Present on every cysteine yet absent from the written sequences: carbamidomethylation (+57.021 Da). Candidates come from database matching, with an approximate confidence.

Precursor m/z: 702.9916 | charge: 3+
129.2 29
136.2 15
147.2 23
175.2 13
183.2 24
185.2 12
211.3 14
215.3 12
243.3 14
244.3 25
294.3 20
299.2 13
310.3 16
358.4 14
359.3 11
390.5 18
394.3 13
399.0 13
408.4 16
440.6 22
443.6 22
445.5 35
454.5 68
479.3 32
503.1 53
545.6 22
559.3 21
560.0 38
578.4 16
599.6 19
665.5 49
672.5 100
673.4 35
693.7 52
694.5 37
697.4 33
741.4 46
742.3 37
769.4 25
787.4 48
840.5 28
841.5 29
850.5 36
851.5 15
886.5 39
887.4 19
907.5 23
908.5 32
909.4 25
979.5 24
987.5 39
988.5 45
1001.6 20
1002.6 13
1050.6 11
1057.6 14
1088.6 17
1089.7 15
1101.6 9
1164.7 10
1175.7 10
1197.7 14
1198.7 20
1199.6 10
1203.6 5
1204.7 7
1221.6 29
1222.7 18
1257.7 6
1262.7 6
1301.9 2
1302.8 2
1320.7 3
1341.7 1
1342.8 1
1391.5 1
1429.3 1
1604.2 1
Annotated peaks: y1 = 147.2; y2 = 294.3; y3 = 408.4; y4 = 479.3; y5 = 578.4; y6 = 665.5; y8 = 850.5; y9 = 979.5; y10 = 1050.6; y12 = 1164.7; y13 = 1221.6; y14 = 1320.7; b11 = 787.4; b11^2 = 394.3; b12 = 886.5; b12^2 = 443.6; b15 = 1057.6; b17 = 1257.7; b23^2 = 907.5; y13-H2O = 1203.6; y13-NH3 = 1204.7; b3-H2O = 299.2; b11-H2O = 769.4; b22-H2O^2 = 841.5; a2 or y1-H2O = 129.2; precursor-H2O^3 = 697.4; y8 iso1 = 851.5; b12 iso1 = 887.4; y13 iso1 = 1222.7
Proposed peptide: VGCGGGGGGGAVGGGAENASVANFK [secure]
Modifications: only the fixed ones | Theoretical neutral mass: 2105.9549 Da | Precursor mass error: -0.9 ppm | Matched intensity: 36% | Bonds covered: 12 of 24 | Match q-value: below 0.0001

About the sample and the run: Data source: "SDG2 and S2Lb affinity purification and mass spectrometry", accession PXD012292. Species sampled: Arabidopsis thaliana. Experimental condition: material: seedlings; time: 10 days old. Enzyme: trypsin. The instrument used was Orbitrap Fusion. Low-resolution MS/MS; allow 0.5 m/z on fragment masses.